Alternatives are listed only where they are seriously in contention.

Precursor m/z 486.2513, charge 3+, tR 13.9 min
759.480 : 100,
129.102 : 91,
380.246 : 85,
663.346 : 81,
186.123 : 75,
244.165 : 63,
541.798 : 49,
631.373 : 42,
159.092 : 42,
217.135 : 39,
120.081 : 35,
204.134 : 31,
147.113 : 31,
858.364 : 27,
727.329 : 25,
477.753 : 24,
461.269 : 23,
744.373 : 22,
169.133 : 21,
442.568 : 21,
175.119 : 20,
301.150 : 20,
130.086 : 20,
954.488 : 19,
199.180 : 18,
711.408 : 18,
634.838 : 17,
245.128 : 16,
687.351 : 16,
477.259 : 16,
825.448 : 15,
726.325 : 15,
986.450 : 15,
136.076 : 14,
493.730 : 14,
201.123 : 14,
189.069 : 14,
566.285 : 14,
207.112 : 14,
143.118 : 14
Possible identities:
1. MGWKEGHGLGSLGK (99%)
PTMs: none
Elemental formula: C64H101N19O18S
Precursor mass error: +1.9 ppm
Share of listed intensity explained: 48%
Bonds covered: 9 of 13
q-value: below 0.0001
Source protein: SURP and G-patch domain-containing protein 2 (Sugp2, Q8CH09)
Protein's organism: Mus musculus
Observed mass: 1455.732 Da
Annotated peaks:
y(1)-H2O 129.102
y(1)-NH3 130.086
y(1) 147.113
imm. W 159.092
y(2)-H2O 186.123
b(2) 189.069
y(2) 204.134
y(13)^3 442.568
y(5) 461.269
y(10)^2 477.753
y(11)^2 541.798
y(7) 631.373
y(12)^2 634.838
y(13)^2 663.346
y(9) 825.448
y(10) 954.488

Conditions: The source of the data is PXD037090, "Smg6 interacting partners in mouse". The material is from Mus musculus. The digest was prepared with trypsin. Setup: LTQ Orbitrap Elite, HCD.